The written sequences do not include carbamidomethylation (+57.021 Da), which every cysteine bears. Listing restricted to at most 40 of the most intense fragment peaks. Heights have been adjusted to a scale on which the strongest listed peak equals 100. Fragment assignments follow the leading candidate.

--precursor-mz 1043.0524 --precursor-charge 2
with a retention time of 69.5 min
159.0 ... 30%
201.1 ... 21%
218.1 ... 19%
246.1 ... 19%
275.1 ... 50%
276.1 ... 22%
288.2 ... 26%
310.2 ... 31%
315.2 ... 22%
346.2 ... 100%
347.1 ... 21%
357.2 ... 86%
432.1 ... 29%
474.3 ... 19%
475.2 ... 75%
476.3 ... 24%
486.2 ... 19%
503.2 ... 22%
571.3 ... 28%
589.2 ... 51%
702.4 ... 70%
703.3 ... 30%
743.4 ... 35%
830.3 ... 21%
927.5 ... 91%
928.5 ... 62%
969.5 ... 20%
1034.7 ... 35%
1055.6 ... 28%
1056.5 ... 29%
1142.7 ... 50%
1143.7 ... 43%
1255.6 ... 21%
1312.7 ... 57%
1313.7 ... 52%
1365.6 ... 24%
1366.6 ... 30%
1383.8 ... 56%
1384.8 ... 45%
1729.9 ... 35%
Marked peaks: b2 275.1 | b3 346.2 | y3 357.2 | b4 475.2 | b4 iso1 476.3 | b5-H2O 571.3 | b5 589.2 | b6 702.4 | b6 iso1 703.3 | y7 743.4 | b8 or y8 830.3 | y9 927.5 | y9 iso1 928.5 | y10 1055.6 | y11 1142.7 | y11 iso1 1143.7 | b12 or y12 1255.6 | y13 1312.7 | y13 iso1 1313.7 | y14-NH3 1366.6 | y14 1383.8 | y14 iso1 1384.8
ID: [Formyl]-VFAENLAGLSKPSPSSDPIK
Est. probability: 90%
PTMs: formylation on the N-terminus | Molecular formula: C93H149N23O31 | Matched intensity: 71% | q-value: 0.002 | From protein: Titin (TTN, Q8WZ42) | Location: 18704-18723 | Taxon: Homo sapiens

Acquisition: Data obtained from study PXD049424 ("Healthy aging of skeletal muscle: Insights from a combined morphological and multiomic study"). The sample originates from Homo sapiens. Sample details: material: skeletal muscle biopsy; clinical group: healthy (no neuromuscular disorder); extract: whole tissue protein lysate, tryptic digest. Proteolysis: trypsin. Fragmentation was carried out by HCD, with Orbitrap Fusion Lumos as the instrument. Fragment masses are of low resolution, good to about 0.5 m/z.